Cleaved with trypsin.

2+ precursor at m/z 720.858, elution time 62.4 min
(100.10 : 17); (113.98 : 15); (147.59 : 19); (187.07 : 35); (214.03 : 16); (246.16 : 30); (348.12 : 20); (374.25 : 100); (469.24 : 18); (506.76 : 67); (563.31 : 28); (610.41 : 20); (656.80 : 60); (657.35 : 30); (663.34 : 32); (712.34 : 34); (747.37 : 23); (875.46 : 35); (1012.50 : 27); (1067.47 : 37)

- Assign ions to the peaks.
  374.25: y3, 506.76: y8++, 1067.47: b9, 875.46: y7, 187.07: b2, 712.34: parent-NH3++, 663.34: y11++, 563.31: y9++, 747.37: y6

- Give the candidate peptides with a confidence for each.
  DAELHKEEDARK
Confidence in the match: near certain, 99%
Lower-ranked matches: -

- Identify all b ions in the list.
  b2 and b9.

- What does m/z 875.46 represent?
  That's y7 at m/z 875.46, in other words the last 7 residues (KEEDARK), charge 1+.

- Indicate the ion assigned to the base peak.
  That's y3 at m/z 374.25, in other words the last 3 residues (ARK), charge 1+.

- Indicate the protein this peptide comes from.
  Chaperone protein DnaK (dnaK, Q9ZMW4, Helicobacter pylori), residues 512 to 523.